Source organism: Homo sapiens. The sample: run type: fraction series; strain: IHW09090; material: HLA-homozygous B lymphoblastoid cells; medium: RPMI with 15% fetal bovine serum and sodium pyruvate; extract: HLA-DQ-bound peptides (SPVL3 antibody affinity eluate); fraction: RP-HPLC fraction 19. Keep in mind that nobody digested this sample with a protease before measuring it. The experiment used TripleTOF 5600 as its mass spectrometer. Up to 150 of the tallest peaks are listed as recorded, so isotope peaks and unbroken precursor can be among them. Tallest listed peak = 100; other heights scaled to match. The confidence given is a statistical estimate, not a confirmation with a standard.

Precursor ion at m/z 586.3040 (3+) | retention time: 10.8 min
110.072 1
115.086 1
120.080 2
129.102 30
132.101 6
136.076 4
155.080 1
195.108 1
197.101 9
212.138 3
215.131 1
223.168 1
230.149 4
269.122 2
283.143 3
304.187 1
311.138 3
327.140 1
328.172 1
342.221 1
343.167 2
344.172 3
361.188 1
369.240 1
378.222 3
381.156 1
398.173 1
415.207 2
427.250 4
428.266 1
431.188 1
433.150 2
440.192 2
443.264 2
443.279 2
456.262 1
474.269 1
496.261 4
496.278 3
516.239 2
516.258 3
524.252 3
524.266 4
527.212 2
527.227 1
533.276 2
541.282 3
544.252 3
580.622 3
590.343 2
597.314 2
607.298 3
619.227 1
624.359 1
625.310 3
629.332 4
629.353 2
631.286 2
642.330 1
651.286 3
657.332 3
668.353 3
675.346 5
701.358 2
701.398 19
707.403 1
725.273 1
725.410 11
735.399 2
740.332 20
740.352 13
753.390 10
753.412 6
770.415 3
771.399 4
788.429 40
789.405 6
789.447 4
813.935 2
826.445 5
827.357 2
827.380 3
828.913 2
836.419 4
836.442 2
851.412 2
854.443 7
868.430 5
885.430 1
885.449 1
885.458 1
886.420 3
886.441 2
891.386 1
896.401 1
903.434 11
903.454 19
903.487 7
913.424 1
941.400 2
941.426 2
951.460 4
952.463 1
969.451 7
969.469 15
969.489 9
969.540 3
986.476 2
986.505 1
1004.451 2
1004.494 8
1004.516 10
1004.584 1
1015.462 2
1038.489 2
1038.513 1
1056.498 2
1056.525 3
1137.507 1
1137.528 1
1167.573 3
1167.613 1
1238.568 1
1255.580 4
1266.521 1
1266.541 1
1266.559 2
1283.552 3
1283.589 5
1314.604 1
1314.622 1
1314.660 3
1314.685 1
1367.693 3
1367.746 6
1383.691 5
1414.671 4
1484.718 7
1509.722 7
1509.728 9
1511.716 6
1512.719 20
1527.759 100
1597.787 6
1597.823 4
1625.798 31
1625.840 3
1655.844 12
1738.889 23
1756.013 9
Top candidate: TKGRFYTDSNGREIL
Conf.: 99%
Also possible: none in contention
PTMs: none
Formula: C76H121N23O25
Monoisotopic mass: 1755.8904 Da
Matched intensity: 49%
Backbone bonds with an ion: 11 of 14
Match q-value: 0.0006
From protein: Lysosomal alpha-mannosidase (MAN2B1, O00754)
Residues: 739-753
Protein's organism: Homo sapiens
Observed mass: 1755.890 Da
Assignments:
132.10 → y1
701.40 → y6
788.43 → y7
903.45 → y8
1004.49 → y9
1167.57 → y10
1314.62 → y11
1527.76 → y13
1655.84 → y14
230.15 → b2
443.26 → b4
590.34 → b5
753.41 → b6
854.44 → b7
969.47 → b8
1056.50 → b9
1383.69 → b12
1512.72 → b13
1625.80 → b14
770.42 → y7-H2O
771.40 → y7-NH3
885.45 → y8-H2O
886.42 → y8-NH3
986.48 → y9-H2O
1509.73 → y13-H2O
212.14 → b2-H2O
735.40 → b6-H2O
836.44 → b7-H2O
951.46 → b8-H2O
1038.49 → b9-H2O
725.41 → a6
1484.72 → a13
580.62 → prec-NH3^3+
283.14 → internal FY-CO
311.14 → internal FY
328.17 → internal NGR
415.21 → internal SNGR
527.21 → internal FYTD
120.08 → immonium F
136.08 → immonium Y
952.46 → b8-H2O isotope